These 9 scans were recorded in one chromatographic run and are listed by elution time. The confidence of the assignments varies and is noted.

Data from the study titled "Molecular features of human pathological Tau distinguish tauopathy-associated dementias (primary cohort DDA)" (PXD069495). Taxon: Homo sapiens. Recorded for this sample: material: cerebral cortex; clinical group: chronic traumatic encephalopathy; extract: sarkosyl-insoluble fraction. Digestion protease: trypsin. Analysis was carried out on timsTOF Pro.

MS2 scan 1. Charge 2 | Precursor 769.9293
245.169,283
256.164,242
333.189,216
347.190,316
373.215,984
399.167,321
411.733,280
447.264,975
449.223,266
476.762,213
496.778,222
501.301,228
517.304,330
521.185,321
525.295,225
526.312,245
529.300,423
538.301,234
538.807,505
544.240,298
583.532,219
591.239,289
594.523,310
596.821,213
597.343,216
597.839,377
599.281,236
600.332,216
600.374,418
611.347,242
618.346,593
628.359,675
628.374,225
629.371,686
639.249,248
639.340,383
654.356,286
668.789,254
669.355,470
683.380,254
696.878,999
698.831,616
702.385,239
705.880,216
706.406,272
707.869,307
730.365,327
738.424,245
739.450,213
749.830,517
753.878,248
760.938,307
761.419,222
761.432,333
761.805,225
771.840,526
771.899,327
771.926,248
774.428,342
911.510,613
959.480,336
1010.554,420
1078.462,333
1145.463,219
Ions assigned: {"347.19": "y3", "618.35": "y6", "774.43": "y8", "911.51": "y9", "1010.55": "y10", "373.22": "b3", "529.30": "b5", "628.36": "b6", "411.73": "b8++", "496.78": "b10++", "696.88": "b14++", "600.33": "y6-H2O", "639.34": "y13-H2O++", "611.35": "b6-NH3", "538.30": "b11-H2O++", "501.30": "a5", "600.37": "a6", "760.94": "precursor-H2O++", "761.42": "precursor-NH3++", "256.16": "int GVV"}
ID: TK(me)EGVVHGVATVAEK
Probability: 45%
Other possibilities: TKE(me)GVVHGVATVAEK [40%]
Same sequence; the site is what is uncertain.
Source protein: Alpha-synuclein (SNCA, P37840); Protein positions: 44-58

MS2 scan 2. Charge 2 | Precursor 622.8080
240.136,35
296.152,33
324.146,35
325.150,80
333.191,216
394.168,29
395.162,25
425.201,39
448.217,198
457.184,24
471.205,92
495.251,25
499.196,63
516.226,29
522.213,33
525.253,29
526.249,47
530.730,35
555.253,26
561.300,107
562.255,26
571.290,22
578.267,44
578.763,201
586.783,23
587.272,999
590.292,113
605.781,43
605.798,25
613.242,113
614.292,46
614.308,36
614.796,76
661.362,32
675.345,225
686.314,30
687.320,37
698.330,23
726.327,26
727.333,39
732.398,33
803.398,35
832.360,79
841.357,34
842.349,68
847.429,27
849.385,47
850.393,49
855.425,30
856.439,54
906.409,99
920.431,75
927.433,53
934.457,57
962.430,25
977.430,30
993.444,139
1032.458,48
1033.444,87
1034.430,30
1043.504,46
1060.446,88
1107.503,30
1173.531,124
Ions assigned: nothing assigned
ID: not identified

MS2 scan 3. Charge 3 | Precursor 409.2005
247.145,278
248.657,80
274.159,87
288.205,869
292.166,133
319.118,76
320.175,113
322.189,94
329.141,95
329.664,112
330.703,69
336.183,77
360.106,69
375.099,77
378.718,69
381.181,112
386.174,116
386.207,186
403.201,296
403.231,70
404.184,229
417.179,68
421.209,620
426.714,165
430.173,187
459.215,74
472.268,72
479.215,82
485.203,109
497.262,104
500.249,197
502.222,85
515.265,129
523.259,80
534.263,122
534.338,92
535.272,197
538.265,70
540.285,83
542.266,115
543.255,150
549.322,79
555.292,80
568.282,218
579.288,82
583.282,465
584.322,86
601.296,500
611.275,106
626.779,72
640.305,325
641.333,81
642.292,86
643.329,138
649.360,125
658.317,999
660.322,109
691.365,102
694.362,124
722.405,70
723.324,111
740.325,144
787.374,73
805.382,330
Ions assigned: {"288.21": "y2", "403.23": "y3", "601.30": "y5", "658.32": "y6", "329.66": "y6++", "805.38": "y7", "403.20": "y7++", "292.17": "b2", "421.21": "b3", "568.28": "b4", "386.21": "y3-NH3", "583.28": "y5-H2O", "640.31": "y6-H2O", "787.37": "y7-H2O", "274.16": "b2-H2O", "404.18": "b3-NH3", "540.29": "a4"}
ID: KYEFGES(-h2o)DLR
Probability: 50%
Other possibilities: KYEFGE(-h2o)SDLR [35%]
Same sequence; the site is what is uncertain.
Source protein: Cytoplasmic dynein 1 heavy chain 1 (DYNC1H1, Q14204); Protein positions: 4204-4213

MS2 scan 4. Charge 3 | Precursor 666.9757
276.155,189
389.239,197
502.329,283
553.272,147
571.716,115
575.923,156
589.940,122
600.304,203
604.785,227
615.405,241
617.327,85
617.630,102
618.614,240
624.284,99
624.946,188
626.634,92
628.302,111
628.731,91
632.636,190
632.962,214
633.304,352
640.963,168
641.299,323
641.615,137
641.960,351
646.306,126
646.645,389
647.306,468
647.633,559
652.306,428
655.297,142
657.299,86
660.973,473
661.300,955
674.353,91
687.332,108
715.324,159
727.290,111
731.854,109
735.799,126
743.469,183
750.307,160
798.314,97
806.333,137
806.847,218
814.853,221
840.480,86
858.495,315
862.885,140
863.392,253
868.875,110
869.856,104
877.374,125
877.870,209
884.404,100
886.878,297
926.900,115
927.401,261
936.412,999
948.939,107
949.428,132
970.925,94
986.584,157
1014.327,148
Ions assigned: nothing assigned
ID: unidentified

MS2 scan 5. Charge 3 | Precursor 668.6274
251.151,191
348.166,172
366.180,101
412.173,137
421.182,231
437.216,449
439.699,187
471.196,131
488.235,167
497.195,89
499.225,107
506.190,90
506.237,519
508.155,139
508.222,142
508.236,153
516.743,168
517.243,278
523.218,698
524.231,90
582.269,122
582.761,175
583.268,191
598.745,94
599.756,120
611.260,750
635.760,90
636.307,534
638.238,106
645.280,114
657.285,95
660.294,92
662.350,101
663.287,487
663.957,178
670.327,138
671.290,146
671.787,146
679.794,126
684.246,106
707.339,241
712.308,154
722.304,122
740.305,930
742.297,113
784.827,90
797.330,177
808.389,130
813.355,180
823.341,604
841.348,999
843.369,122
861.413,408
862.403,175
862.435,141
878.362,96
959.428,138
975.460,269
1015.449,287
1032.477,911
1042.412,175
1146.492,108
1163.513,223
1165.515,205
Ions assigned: nothing assigned
ID: not identified

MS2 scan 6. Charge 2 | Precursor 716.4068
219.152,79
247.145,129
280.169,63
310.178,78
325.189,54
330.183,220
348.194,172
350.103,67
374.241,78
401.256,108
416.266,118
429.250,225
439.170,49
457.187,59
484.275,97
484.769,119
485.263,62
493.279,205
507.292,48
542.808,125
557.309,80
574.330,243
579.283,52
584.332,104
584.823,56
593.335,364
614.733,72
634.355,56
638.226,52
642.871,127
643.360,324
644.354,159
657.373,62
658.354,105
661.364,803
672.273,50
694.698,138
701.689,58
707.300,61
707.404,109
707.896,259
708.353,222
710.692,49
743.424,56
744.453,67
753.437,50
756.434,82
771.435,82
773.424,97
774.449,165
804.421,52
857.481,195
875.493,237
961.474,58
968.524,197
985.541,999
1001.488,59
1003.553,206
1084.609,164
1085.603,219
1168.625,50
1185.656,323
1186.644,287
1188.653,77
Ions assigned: nothing assigned
ID: none found

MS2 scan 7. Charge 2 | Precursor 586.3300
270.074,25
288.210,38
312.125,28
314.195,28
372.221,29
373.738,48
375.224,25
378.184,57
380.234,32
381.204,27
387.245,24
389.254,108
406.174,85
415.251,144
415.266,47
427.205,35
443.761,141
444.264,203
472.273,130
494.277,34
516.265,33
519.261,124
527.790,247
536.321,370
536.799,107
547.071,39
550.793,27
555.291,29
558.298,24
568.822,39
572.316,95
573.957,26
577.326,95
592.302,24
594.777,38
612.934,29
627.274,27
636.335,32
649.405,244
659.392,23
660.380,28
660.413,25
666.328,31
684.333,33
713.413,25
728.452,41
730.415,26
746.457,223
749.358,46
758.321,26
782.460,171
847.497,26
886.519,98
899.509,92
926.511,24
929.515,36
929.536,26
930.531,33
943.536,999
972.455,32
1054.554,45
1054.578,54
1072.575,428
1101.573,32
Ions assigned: {"389.25": "y3", "536.32": "y4", "649.41": "y5", "746.46": "y6", "373.74": "y6++", "415.25": "y7++", "886.52": "y8", "443.76": "y8++", "943.54": "y9", "472.27": "y9++", "1072.58": "y10", "536.80": "y10++", "636.34": "b7", "372.22": "y3-NH3", "728.45": "y6-H2O", "926.51": "y9-NH3", "1054.58": "y10-H2O", "527.79": "y10-H2O++", "577.33": "precursor-H2O++"}
ID: VEGGT(-h2o)PLFTLR
Probability: 85%
Other possibilities: anything else [15%]
Mods: dehydration on T5; Error: +4.9 ppm; Intensity explained: 64%; Source protein: Dihydrolipoyllysine-residue succinyltransferase component of 2-oxoglutarate dehydrogenase complex, mitochondrial (DLST, P36957); Protein positions: 134-144; Order not fixed by the main ion series: T9-R11

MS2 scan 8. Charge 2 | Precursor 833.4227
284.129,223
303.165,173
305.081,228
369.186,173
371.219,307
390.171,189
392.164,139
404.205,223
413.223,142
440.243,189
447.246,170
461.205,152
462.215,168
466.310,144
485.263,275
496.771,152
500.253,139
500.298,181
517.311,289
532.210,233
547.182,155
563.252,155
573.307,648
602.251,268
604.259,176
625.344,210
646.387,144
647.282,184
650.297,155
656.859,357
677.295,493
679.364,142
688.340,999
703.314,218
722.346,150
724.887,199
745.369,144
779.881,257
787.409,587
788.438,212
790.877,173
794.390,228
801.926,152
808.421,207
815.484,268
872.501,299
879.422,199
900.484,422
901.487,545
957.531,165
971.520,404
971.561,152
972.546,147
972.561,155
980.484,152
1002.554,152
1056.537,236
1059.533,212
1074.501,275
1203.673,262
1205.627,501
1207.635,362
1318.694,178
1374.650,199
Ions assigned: {"573.31": "y5", "688.34": "y6", "787.41": "y7", "900.48": "y8", "971.52": "y9", "1205.63": "y11", "1318.69": "y12", "461.21": "b4", "879.42": "b8", "677.30": "b6-H2O"}
ID: AM(ox)ELSFALVN(deam)GNNIR
Probability: 99%
Mods: oxidation on M2 and deamidation on N10; Error: +7.0 ppm; Intensity explained: 29%; Source protein: AP-1 complex subunit gamma-1 (AP1G1, O43747); Protein positions: 365-379; Order not fixed by the main ion series: A1-E3, S5-F6, G11-R15

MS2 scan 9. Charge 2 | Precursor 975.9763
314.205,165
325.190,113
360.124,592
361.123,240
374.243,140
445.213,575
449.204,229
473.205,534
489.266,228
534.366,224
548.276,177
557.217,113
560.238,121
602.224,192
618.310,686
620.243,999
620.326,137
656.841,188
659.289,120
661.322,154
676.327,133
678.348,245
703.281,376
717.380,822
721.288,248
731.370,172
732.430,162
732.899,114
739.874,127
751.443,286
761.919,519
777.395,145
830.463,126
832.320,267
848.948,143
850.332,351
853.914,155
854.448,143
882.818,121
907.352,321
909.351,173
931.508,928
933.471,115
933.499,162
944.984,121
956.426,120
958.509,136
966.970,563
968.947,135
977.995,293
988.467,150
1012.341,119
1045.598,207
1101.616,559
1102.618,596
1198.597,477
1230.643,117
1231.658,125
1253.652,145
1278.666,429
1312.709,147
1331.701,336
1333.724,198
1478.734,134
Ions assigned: {"374.24": "y3", "489.27": "y4", "618.31": "y5", "717.38": "y6", "830.46": "y7", "931.51": "y8", "1101.62": "y10", "1230.64": "y11", "1331.70": "y12", "620.24": "b5", "721.29": "b6", "850.33": "b7", "907.35": "b8", "602.22": "b5-H2O", "703.28": "b6-H2O", "832.32": "b7-H2O", "966.97": "precursor-H2O++", "314.21": "int TIV", "1102.62": "y10 iso1"}
ID: (fo)-MTDIMTEGITIVEDINK
Probability: 65%
Other possibilities: MT(fo)DIMTEGITIVEDINK [10%]; anything else [25%]
Same sequence; the site is what is uncertain.